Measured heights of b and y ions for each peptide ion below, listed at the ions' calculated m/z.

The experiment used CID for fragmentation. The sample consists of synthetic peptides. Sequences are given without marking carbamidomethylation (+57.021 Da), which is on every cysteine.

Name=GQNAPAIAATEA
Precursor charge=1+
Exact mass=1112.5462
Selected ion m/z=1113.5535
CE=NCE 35
# m/z	int	Ion
468.220	2	b_5
539.257	4	b_6
575.304	4	y_6
652.341	37	b_7
723.378	30	b_8
743.393	59	y_8
794.416	37	b_9
814.430	12	y_9
895.463	43	b_10
928.473	9	y_10
1024.506	100	b_11

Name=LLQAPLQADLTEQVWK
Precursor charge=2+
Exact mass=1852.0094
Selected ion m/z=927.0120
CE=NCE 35
# m/z	int	Ion
333.192	5	y_2
355.234	9	b_3
426.271	13	b_4
432.261	3	y_3
523.324	1	b_5
560.319	5	y_4
636.408	4	b_6
689.362	6	y_5
714.380	26	y_12^2
749.899	24	y_13^2
764.466	9	b_7
790.409	11	y_6
813.928	30	y_14^2
835.504	7	b_8
870.470	4	y_15^2
903.493	7	y_7
950.531	3	b_9
1018.520	18	y_8
1063.615	5	b_10
1089.557	26	y_9
1164.662	3	b_11
1217.616	12	y_10
1293.705	4	b_12
1330.700	4	y_11
1421.763	3	b_13
1427.753	100	y_12
1498.790	23	y_13
1520.832	8	b_14
1626.849	1	y_14
1706.911	3	b_15

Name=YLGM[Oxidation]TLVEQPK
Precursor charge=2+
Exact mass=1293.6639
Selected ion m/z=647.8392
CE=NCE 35
# m/z	int	Ion
244.166	14	y_2
277.155	15	b_2
334.176	6	b_3
372.224	12	y_3
481.212	13	b_4
501.267	43	y_4
509.766	5	y_9^2
566.308	8	y_10^2
582.259	6	b_5
600.335	44	y_5
695.343	9	b_6
713.419	25	y_6
794.412	12	b_7
814.467	37	y_7
923.454	10	b_8
961.502	8	y_8
1018.524	100	y_9
1051.513	16	b_9
1131.608	2	y_10
1148.566	1	b_10

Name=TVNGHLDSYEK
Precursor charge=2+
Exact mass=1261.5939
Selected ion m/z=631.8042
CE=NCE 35
# m/z	int	Ion
201.123	5	b_2
276.155	5	y_2
315.166	2	b_3
372.188	2	b_4
377.685	9	y_6^2
439.219	5	y_3
446.214	11	y_7^2
474.725	2	y_8^2
509.247	6	b_5
526.251	25	y_4
531.746	100	y_9^2
558.751	1	b_10^2
581.280	9	y_10^2
622.331	61	b_6
641.278	9	y_5
737.358	17	b_7
754.362	16	y_6
824.390	3	b_8
891.421	11	y_7
948.442	18	y_8
987.453	7	b_9
1062.485	37	y_9
1116.496	14	b_10

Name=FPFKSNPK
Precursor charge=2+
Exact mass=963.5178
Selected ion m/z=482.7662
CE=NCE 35
# m/z	int	Ion
147.113	1	y_1
244.166	5	y_2
245.128	12	b_2
260.650	22	b_4^2
358.208	2	y_3
360.706	19	y_6^2
392.197	6	b_3
409.232	100	y_7^2
445.241	16	y_4
520.292	5	b_4
573.336	14	y_5
607.324	2	b_5
720.404	38	y_6
721.367	20	b_6
817.457	8	y_7
818.420	6	b_7

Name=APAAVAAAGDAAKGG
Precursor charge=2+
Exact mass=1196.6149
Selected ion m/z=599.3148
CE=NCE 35
# m/z	int	Ion
240.134	14	b_3
261.156	14	y_3
311.171	21	b_4
332.193	6	y_4
403.230	14	y_5
410.240	43	b_5
444.233	2	y_11^2
479.751	4	y_12^2
481.277	36	b_6
515.270	3	y_13^2
518.257	11	y_6
533.288	23	b_13^2
552.314	47	b_7
561.799	29	b_14^2
563.796	19	y_14^2
575.278	48	y_7
623.351	38	b_8
646.315	41	y_8
680.373	8	b_9
717.353	52	y_9
788.390	100	y_10
795.400	18	b_10
866.437	16	b_11
887.458	35	y_11
937.474	79	b_12
958.495	12	y_12
1029.532	12	y_13
1065.569	6	b_13

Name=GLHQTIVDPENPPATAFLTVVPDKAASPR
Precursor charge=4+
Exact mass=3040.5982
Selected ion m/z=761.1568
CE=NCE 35
# m/z	int	Ion
421.230	2	y_8^2
432.732	2	b_8^2
481.259	2	b_9^2
537.278	4	b_5
545.780	9	b_10^2
570.822	2	y_11^2
580.993	8	y_17^3
602.801	26	b_11^2
613.344	98	y_18^3
627.364	2	y_12^2
629.373	1	y_6
650.362	6	b_6
651.328	63	b_12^2
694.372	2	y_20^3
699.854	2	b_13^2
700.898	4	y_13^2
726.723	81	y_21^3
735.373	1	b_14^2
736.417	4	y_14^2
744.400	1	y_7
749.430	12	b_7
786.941	4	y_15^2
821.415	1	b_16^2
822.459	2	y_16^2
841.453	3	y_8
847.783	3	b_24^3
864.457	40	b_8
870.986	51	y_17^2
894.949	1	b_17^2
912.152	1	y_26^3
919.512	100	y_18^2
940.521	1	y_9
961.510	2	b_9
976.534	40	y_19^2
1041.055	4	y_20^2
1089.581	5	y_21^2
1090.553	18	b_10
1204.596	16	b_11